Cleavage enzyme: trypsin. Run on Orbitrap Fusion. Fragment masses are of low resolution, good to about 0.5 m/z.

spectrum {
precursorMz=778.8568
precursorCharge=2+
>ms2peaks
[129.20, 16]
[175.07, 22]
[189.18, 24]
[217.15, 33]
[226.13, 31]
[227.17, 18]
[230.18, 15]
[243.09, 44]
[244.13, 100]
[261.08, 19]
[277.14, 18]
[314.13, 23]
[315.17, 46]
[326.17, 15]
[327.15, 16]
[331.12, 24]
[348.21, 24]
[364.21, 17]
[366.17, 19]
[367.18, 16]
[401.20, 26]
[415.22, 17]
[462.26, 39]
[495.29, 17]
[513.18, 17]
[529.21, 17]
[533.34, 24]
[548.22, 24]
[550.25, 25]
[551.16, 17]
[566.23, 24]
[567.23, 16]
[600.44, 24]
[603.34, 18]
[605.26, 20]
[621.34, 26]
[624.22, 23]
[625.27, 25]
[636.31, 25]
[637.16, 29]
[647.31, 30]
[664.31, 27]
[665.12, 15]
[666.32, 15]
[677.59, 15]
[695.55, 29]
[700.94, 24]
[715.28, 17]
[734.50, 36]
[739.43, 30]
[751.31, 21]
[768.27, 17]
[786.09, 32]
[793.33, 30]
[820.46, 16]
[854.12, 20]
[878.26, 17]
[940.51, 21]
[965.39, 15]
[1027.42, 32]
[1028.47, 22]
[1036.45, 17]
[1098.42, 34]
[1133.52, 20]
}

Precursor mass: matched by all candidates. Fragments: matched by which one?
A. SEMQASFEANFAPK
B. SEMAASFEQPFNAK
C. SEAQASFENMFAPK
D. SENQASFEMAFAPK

D, which is SENQASFEMAFAPK. Matched b and y ion counts: 7 for A, 3 for B, 4 for C and 12 for D.

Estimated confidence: 0.99
Fragment ions: y2 at 244.13, y3 at 315.17, y4 at 462.26, y5 at 533.34, y6 at 664.31, y7 at 793.33, y8 at 940.51, y9 at 1027.42, y10 at 1098.42, b2 at 217.15, b3 at 331.12, y2-18 at 226.13, y6-17 at 647.31, b3-17 at 314.13, b5-17 at 513.18, y6 13C at 665.12, y9 13C at 1028.47